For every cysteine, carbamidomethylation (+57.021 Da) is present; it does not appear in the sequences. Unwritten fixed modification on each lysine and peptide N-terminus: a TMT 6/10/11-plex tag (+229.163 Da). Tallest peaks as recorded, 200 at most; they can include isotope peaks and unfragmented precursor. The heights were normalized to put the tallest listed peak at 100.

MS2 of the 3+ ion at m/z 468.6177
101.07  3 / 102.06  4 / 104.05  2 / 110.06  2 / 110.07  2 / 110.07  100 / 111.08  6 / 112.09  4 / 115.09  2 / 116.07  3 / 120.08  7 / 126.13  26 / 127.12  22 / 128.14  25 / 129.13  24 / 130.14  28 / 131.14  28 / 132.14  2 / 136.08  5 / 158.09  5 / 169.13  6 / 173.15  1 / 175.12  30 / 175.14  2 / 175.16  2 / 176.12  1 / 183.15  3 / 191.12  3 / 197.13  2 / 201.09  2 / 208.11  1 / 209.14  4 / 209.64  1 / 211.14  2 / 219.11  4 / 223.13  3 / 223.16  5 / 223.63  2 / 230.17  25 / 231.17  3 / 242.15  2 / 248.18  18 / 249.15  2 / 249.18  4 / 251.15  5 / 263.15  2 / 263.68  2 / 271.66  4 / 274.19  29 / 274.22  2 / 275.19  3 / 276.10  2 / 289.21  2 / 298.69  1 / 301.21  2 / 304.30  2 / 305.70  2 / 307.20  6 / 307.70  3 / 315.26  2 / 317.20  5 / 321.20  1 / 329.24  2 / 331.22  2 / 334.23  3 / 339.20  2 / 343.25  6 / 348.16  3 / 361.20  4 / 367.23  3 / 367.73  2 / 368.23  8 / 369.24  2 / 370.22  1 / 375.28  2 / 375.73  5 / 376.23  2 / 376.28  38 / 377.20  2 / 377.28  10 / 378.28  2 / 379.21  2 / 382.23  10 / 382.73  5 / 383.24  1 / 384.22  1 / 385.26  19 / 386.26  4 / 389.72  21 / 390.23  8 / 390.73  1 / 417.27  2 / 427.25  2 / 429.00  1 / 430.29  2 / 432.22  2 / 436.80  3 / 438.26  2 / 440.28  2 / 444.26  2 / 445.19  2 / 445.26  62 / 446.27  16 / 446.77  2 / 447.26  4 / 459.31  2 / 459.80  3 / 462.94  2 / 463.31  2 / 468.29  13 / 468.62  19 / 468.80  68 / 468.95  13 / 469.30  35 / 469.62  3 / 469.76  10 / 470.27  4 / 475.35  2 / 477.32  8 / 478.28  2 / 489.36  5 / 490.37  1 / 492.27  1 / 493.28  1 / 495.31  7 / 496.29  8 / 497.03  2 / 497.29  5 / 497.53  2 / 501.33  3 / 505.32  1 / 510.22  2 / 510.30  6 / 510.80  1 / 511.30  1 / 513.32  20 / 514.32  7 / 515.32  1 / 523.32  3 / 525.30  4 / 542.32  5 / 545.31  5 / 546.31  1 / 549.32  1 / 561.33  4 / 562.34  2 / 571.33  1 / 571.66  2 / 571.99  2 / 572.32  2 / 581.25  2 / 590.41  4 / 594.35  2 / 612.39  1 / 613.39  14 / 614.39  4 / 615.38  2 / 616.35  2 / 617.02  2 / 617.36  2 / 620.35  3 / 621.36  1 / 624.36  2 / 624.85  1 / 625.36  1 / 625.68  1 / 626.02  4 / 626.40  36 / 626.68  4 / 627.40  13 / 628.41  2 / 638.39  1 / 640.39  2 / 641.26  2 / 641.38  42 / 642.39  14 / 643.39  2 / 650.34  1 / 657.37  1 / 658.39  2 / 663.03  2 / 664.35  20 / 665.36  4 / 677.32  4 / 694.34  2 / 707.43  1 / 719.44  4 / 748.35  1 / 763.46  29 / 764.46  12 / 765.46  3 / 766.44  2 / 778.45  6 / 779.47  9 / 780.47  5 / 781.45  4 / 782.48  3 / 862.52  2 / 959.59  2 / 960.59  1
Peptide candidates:
#1 SQPVHIQPLR: very high
Mods: only the fixed ones
Molecular formula: C60[13C]4H107N18[15N]O16
Backbone bonds with an ion: 8 of 9
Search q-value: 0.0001
Protein match: Growth factor receptor-bound protein 10 (Grb10, P0CE43)
Organism: Rattus norvegicus
Neutral mass: 1402.831 Da
Order not shown by the fragments: P8-L9
Ions assigned: 175.12 (y1), 385.26 (y3), 513.32 (y4), 626.40 (y5), 763.46 (y6), 382.23 (y6++), 862.52 (y7), 959.59 (y8), 317.20 (b1), 445.26 (b2), 542.32 (b3), 641.38 (b4), 389.72 (b5++), 510.30 (b7++), 158.09 (y1-NH3), 368.23 (y3-NH3), 495.31 (y4-H2O), 496.29 (y4-NH3), 427.25 (b2-H2O), 624.36 (b4-NH3), 289.21 (a1), 417.27 (a2), 613.39 (a4), 468.62 (p+++), 169.13 (internal PV-CO), 183.15 (internal PL-CO), 197.13 (internal PV), 211.14 (internal PL), 223.16 (internal HI-CO), 242.15 (internal IQ), 251.15 (internal HI), 339.20 (internal IQP), 379.21 (internal HIQ), 478.28 (internal VHIQ), 101.07 (imm. Q), 110.07 (imm. H), 112.09 (imm. R-NH3), 230.17 (intact tag), 126.13 (reporter), 127.12 (reporter), 128.14 (reporter), 129.13 (reporter), 130.14 (reporter), 131.14 (reporter), 111.08 (imm. H isotope), 132.14 (reporter isotope), 176.12 (y1 isotope), 231.17 (intact tag isotope), 382.73 (y6++ isotope), 383.24 (y6++ 2nd isotope), 386.26 (y3 isotope), 390.23 (b5++ isotope), 390.73 (b5++ 2nd isotope), 446.27 (b2 isotope), 468.95 (p+++ isotope), 510.80 (b7++ isotope), 511.30 (b7++ 2nd isotope), 514.32 (y4 isotope), 515.32 (y4 2nd isotope), 614.39 (a4 isotope), 625.36 (b4-NH3 isotope), 627.40 (y5 isotope), 628.41 (y5 2nd isotope), 642.39 (b4 isotope), 643.39 (b4 2nd isotope), 764.46 (y6 isotope), 960.59 (y8 isotope)

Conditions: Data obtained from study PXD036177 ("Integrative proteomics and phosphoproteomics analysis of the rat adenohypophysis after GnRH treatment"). Sample organism: Rattus norvegicus. Recorded for this sample: material: adenohypophysis; multiplexed conditions: negative control and GnRH (gonadorelin) treated. Peptides were generated by digestion with trypsin. Peptides were fragmented with HCD and the spectra were recorded on Q Exactive HF.